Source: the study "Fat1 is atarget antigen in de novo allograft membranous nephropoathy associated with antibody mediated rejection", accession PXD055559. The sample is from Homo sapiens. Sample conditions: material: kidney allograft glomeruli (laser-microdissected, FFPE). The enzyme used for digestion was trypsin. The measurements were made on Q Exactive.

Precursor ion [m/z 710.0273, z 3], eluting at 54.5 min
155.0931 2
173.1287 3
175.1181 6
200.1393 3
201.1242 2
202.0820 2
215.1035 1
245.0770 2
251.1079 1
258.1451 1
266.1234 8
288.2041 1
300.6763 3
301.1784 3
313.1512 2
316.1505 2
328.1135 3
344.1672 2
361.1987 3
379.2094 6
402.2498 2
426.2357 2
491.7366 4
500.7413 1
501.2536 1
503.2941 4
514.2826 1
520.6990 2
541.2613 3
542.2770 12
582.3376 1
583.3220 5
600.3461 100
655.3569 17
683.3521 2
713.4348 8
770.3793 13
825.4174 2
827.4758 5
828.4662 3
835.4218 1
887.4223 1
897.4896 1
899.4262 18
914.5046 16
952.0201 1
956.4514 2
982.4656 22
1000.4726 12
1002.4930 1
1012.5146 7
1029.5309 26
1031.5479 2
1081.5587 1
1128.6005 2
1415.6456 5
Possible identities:
1. HQLYIDETVN[Deamidated]SNIPTNLR (0.99)
Monoisotopic mass: 2127.0596 Da
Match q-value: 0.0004
Protein: Fibrinogen beta chain (FGB, P02675)
Residues: 179-196
Protein's organism: Homo sapiens
Neutral mass: 2127.060 Da
Order not fixed by the main ion series: H1-Q2
Fragment ions:
155.0931 2 unknown
173.1287 3 TV-CO internal
175.1181 6 y1
200.1393 3 unknown
201.1242 2 TV internal
202.0820 2 SN internal
215.1035 1 VN[Deamidated] internal
245.0770 2 DE internal
251.1079 1 unknown
258.1451 1 unknown
266.1234 8 b2
288.2041 1 y2
300.6763 3 y5^2
301.1784 3 unknown
313.1512 2 PTN internal
316.1505 2 TVN[Deamidated] internal
328.1135 3 unknown
344.1672 2 unknown
361.1987 3 b3-H2O
379.2094 6 b3
402.2498 2 y3
426.2357 2 NIPT internal
491.7366 4 b8-H2O^2
500.7413 1 b8^2
501.2536 1 unknown
503.2941 4 y4
514.2826 1 unknown
520.6990 2 unknown
541.2613 3 unknown
542.2770 12 b4
582.3376 1 y5-H2O
583.3220 5 y5-NH3
600.3461 100 y5
655.3569 17 b5
683.3521 2 unknown
713.4348 8 y6
770.3793 13 b6
825.4174 2 unknown
827.4758 5 y7
828.4662 3 unknown
835.4218 1 unknown
887.4223 1 unknown
897.4896 1 y8-NH3
899.4262 18 b7
914.5046 16 y8
952.0201 1 unknown
956.4514 2 unknown
982.4656 22 b8-H2O
1000.4726 12 b8
1002.4930 1 unknown
1012.5146 7 y9-NH3
1029.5309 26 y9
1031.5479 2 unknown
1081.5587 1 unknown
1128.6005 2 y10
1415.6456 5 b12